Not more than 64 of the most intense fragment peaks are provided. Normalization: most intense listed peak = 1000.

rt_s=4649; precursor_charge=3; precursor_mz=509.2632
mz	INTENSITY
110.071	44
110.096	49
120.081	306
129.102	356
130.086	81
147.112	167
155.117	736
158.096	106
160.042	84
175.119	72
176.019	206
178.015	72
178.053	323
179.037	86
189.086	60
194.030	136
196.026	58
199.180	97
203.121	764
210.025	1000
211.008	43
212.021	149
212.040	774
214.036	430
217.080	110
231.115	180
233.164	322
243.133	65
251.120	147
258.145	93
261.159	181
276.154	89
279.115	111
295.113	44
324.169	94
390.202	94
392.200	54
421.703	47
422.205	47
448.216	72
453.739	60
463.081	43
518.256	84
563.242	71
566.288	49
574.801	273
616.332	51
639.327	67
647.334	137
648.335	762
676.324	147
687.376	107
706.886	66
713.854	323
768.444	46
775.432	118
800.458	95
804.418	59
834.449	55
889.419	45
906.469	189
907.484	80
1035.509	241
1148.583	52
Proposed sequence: VMFLEMKNEKEK 99%
Modified residues: none
Theoretical neutral mass: 1524.7680 Da
Bond coverage: 9 of 11
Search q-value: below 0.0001
Protein: Sperm-associated antigen 5 (SPAG5, Q96R06)
Protein positions: 1124-1135
Order not fixed by the main ion series: N8-K10
Identified fragments: imm(F) (120.081) | y1-H2O (129.102) | y1-NH3 (130.086) | y1 (147.112) | a2 (203.121) | b2 (231.115) | y2-H2O (258.145) | y2 (276.154) | y5^2 (324.169) | FLE internal (390.202) | MFL internal (392.200) | y7^2 (453.739) | y8^2 (518.256) | y9-NH3^2 (566.288) | y9^2 (574.801) | y10-H2O^2 (639.327) | y5 (647.334) | y10^2 (648.335) | y11^2 (713.854) | y6 (775.432) | y7 (906.469) | y8 (1035.509)

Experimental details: Organisms in this study: Homo sapiens and Mus musculus. Proteins were cut into peptides with trypsin. The mass spectrometer used for acquisition was Q Exactive.